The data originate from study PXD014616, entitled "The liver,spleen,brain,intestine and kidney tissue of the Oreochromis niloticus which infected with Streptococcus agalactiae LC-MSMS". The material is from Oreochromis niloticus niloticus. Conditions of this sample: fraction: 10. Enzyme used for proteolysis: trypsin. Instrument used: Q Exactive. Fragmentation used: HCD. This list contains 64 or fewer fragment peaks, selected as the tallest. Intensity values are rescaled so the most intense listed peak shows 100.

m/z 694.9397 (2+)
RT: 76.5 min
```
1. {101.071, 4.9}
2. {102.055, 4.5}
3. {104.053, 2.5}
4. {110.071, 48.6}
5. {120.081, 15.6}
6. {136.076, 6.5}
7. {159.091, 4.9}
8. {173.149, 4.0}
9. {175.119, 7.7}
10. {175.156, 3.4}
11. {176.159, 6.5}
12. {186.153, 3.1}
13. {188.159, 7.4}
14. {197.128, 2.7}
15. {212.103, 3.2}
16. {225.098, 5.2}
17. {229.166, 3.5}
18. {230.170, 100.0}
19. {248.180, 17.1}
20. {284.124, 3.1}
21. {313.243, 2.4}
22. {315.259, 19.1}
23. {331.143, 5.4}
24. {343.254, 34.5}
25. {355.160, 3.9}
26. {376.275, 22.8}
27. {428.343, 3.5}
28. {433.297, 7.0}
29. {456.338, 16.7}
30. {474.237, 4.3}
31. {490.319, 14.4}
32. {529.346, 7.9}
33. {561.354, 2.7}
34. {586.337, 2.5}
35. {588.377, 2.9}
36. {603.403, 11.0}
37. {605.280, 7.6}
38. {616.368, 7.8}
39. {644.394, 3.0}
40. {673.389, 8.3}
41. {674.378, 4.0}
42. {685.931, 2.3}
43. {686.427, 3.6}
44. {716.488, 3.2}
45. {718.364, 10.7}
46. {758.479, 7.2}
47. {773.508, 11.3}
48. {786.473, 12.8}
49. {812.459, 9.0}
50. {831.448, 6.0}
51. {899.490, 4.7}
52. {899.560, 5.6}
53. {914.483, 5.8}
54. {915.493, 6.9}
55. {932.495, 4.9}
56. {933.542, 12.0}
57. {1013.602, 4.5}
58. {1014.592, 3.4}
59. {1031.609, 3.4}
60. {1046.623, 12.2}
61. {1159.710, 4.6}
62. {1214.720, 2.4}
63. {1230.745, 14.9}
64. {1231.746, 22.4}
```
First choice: (tmt)-LLC(cam)GLLNK(tmt) (prob. 99%)
Modifications: a TMT 6/10/11-plex tag on the N-terminus, carbamidomethylation on C3 and a TMT 6/10/11-plex tag on K8
Molecular formula: C57[13C]8H115N13[15N]2O15S
Precursor error: +1.6 ppm
Share of listed intensity explained: 52%
Bonds covered: 7 of 7
Protein: Macrophage migration inhibitory factor (MIF, A0A669CK57)
Position in protein: 79-86
Precursor neutral mass: 1387.865 Da
Order not fixed by the main ion series: none
Peak labels:
  230.170 whole tag
  343.254 b1
  376.275 y1
  315.259 a1
  456.338 b2
  490.319 y2
  786.473 b5
  1046.623 y7
  933.542 y6
  773.508 y5
  603.403 y3
  673.389 b4
  616.368 b3
  758.479 a5
  899.560 b6
  331.143 int(LC(cam)G)
  1013.602 b7
  686.427 parent-17^2
  428.343 a2
  716.488 y4
  588.377 a3
  685.931 parent-18^2